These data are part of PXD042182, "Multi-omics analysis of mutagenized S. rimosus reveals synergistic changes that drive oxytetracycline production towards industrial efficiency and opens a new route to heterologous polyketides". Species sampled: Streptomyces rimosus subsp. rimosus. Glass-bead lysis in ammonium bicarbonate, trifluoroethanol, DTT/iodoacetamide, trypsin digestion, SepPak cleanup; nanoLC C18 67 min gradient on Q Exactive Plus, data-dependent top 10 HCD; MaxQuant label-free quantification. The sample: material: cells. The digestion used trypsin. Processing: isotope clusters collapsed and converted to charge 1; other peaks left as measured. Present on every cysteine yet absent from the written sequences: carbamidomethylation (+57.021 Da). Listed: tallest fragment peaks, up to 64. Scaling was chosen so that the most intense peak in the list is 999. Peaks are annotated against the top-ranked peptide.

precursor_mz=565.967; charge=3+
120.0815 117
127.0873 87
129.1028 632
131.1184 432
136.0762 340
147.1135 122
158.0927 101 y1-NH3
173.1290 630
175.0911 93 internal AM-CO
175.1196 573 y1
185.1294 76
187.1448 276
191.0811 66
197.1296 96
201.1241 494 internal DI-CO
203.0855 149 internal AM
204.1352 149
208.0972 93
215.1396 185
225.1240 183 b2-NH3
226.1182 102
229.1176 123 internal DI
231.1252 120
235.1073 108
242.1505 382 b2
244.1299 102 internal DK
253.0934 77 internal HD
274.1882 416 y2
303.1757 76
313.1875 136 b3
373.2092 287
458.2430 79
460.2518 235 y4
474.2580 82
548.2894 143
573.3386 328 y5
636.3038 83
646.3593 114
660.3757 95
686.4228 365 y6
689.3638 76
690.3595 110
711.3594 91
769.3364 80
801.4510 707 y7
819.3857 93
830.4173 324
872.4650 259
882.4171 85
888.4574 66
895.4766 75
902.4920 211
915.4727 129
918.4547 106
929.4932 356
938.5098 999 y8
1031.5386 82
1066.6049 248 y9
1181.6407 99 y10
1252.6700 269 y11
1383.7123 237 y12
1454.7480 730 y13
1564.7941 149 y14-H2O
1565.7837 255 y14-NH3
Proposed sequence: LQAMADKHDIIGEVR
Confidence in the match: high, 99%
Lower-ranked matches: none
PTMs: none; Molecular formula: C72H122N22O23S; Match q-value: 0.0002; Species: Streptomyces rimosus; Observed mass: 1694.879 Da